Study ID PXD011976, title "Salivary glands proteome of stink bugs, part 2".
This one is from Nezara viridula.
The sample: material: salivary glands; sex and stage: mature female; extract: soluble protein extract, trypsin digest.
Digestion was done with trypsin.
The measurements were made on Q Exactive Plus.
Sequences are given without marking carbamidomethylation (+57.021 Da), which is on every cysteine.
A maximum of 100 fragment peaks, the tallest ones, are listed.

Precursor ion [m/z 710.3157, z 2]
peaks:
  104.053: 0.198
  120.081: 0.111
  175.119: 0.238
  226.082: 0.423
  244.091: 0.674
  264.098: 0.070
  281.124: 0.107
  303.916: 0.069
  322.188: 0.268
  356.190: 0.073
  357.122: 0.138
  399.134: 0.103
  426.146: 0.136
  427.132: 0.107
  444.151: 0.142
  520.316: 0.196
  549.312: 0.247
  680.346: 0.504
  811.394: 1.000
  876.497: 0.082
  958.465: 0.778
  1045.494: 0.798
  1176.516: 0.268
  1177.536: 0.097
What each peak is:
y1	175.119
y2	322.188
y4	549.312
y5	680.346
y6	811.394
y7	958.465
y8	1045.494
y9	1176.516
b2	244.091
b2-H2O	226.082
b3-H2O	357.122
b4-H2O	444.151
immonium M	104.053
immonium F	120.081
Best candidate: ENMSFMMNLFR - 99%
Chemical formula: C61H94N16O17S3; Calculated mass: 1418.6145 Da; Precursor mass error: +1.7 ppm; Share of listed intensity explained: 85%; Bonds covered: 8 of 10; Protein: Very long-chain specific acyl-CoA dehydrogenase, mitochondrial (NEZAVI_LOCUS13486, A0A9P0HNC6); Protein positions: 47-57; Species: Nezara viridula; Order taken from the database: E1-N2, N8-L9